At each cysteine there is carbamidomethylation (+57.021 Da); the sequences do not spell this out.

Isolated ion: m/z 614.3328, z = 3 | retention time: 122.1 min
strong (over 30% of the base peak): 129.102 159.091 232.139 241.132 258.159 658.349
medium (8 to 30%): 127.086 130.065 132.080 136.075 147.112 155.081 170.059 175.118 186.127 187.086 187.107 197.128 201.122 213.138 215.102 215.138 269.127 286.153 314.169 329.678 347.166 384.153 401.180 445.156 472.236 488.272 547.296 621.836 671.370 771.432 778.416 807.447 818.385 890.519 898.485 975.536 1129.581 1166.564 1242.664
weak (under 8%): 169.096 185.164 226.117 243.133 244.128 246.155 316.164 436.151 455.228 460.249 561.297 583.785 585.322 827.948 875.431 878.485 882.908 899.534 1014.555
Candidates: {"WVDVVIDDKLPTIN(+0.98)GR": "99%"}
Formula: C83H133N21O26
Monoisotopic mass: 1839.9731 Da
Precursor mass error: +1.9 ppm
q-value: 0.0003
Precursor neutral mass: 1839.977 Da
Order not shown by the fragments: none
Labelled peaks:
658.35: y6
232.14: y2
258.16: a2
159.09: imm. W
215.10: internal-VD
314.17: internal-VDV
347.17: y3
771.43: y7
215.14: internal-TI
175.12: y1
197.13: internal-TI-18
1129.58: y10
187.11: internal-VD-28
778.42: y14^2
401.18: b3
286.15: b2
1242.66: y11
329.68: y6^2
621.84: y11^2
671.37: y12^2
472.24: internal-IDDK
244.13: internal-DK
460.25: y4
1014.56: y9
827.95: y15^2
899.53: y8
561.30: y5

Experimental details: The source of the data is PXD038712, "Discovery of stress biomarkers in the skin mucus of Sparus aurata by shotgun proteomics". organism=Sparus aurata. Sample details: material: skin mucus; treatment: hypoxia. Digested with trypsin. Run on Q Exactive.